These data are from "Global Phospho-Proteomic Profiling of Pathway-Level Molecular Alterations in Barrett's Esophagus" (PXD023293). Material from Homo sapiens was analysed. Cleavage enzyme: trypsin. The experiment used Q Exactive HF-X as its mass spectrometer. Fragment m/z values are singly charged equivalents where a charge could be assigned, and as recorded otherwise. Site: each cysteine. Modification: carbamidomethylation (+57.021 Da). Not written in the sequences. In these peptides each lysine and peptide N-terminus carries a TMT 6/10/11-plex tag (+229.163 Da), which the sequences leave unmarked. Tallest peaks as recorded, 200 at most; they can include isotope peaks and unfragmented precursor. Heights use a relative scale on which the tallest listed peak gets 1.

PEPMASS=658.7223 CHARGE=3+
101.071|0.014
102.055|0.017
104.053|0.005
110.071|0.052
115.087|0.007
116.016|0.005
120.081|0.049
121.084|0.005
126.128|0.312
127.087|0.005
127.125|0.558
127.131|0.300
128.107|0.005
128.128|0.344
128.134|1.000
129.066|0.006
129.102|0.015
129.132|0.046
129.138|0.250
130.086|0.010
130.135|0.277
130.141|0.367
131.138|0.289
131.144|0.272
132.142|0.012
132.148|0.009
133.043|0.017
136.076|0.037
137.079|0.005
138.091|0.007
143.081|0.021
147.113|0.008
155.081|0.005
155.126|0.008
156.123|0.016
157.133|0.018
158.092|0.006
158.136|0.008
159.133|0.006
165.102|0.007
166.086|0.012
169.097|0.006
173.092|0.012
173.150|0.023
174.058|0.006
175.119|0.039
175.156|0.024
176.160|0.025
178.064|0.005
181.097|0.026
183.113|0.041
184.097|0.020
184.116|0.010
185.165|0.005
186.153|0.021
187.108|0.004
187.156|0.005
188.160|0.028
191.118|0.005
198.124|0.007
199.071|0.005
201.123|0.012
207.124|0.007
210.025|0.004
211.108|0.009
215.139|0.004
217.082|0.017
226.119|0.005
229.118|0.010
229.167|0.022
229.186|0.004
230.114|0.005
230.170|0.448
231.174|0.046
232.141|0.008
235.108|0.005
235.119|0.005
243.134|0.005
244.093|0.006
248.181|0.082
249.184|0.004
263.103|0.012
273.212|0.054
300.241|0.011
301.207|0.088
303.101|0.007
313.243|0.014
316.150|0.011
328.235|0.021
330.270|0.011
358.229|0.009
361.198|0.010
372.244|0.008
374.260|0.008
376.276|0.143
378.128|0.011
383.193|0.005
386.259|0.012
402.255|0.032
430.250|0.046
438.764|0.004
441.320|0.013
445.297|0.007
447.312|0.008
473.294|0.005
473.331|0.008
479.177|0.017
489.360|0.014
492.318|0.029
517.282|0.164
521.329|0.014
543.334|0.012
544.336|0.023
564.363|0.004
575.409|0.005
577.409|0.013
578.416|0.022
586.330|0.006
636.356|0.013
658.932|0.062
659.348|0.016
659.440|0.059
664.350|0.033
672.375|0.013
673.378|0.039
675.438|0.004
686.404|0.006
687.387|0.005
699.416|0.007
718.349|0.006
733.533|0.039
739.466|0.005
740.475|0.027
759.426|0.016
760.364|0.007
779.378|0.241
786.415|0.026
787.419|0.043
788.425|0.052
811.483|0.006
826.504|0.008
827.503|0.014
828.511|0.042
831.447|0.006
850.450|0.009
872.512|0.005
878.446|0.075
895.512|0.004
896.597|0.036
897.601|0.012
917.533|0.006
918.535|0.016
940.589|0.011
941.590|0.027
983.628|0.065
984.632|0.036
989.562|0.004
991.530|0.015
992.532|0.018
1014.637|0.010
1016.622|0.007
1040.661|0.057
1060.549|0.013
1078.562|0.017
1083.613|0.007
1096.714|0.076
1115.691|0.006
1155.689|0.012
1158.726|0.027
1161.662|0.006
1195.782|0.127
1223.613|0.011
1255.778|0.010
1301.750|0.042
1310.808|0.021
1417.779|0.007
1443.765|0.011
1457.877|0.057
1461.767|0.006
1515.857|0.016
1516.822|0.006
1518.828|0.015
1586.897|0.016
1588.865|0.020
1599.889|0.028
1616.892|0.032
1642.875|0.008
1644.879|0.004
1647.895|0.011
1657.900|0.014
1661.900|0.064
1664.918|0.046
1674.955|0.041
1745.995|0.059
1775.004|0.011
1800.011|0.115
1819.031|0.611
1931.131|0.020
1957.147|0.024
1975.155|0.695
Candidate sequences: {"ATDFDVLSYKK": "almost certain, 99%"}
Modifications: only the fixed ones; Formula: C83[13C]12H151N16[15N]3O25; Theoretical neutral mass: 1973.1442 Da; Precursor error: +0.4 ppm; Explained intensity: 62%; Backbone bonds with an ion: 10 of 10; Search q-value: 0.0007; Residues whose order the peaks leave open: none
Peak labels: {"120.08": "immonium F", "121.08": "immonium F M+1", "126.13": "tag reporter", "127.13": "tag reporter", "127.13": "tag reporter", "128.13": "tag reporter", "128.13": "tag reporter", "129.13": "tag reporter", "129.14": "tag reporter", "130.14": "tag reporter", "130.14": "tag reporter", "131.14": "tag reporter", "131.14": "tag reporter", "132.14": "tag reporter M+1", "132.15": "tag reporter M+1", "136.08": "immonium Y", "137.08": "immonium Y M+1", "230.17": "cleaved tag", "231.17": "cleaved tag M+1", "273.21": "a1", "301.21": "b1", "374.26": "a2", "376.28": "y1", "378.13": "DFD internal", "402.26": "b2", "479.18": "TDFD internal", "492.32": "y4^2+", "517.28": "b3", "636.36": "a4", "664.35": "b4", "733.53": "y2", "779.38": "b5", "850.45": "a6", "878.45": "b6", "896.60": "y3", "897.60": "y3 M+1", "983.63": "y4", "984.63": "y4 M+1", "991.53": "b7", "992.53": "b7 M+1", "1060.55": "b8-H2O", "1078.56": "b8", "1096.71": "y5", "1195.78": "y6", "1223.61": "b9-H2O", "1310.81": "y7", "1457.88": "y8"}